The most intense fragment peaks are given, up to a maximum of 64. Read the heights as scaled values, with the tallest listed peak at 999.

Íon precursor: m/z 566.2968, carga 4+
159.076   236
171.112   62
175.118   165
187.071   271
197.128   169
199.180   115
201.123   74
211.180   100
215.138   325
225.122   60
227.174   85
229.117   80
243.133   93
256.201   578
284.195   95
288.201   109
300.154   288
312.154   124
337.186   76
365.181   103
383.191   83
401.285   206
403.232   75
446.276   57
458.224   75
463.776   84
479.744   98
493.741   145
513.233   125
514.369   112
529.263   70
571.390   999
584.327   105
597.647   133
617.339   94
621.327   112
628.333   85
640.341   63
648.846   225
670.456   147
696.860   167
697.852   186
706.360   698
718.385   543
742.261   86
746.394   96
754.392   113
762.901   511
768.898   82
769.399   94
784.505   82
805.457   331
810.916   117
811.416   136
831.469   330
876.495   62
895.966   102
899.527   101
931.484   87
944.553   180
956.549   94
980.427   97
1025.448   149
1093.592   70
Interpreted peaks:
446.276  y3 +WLK
805.457  y6 +PYV
403.232  y6²⁺
876.495  y7 +A
628.333  y11²⁺
696.860  y12²⁺ +H
746.394  y13²⁺ +V
810.916  y14²⁺ +E
895.966  y16²⁺ +GI
597.647  y16³⁺
931.484  y17²⁺ +A
621.327  y17³⁺
243.133  b2 +EL
529.263  b6
225.122  b2-H2O
312.154  b3-H2O
383.191  b4-H2O
215.138  a2
300.154  int. GIE
811.416  y14²⁺ iso1
Likeliest peptide: ELSAAGIEVHGGQHAPYVWLK [0.99]
Formula: C104H156N28O29
Precursor mass error: -0.5 ppm
Matched intensity: 24%
Backbone bonds with an ion: 11 of 20
Residues the ladder does not order: E1-L2, S3-A4, G11-H14, P16-V18, W19-K21

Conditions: Recorded for this sample: organism: Synechococcus; treatment: cyanophage infection. Digestion enzyme: trypsin. MS instrument: Q Exactive | fragmentation: HCD.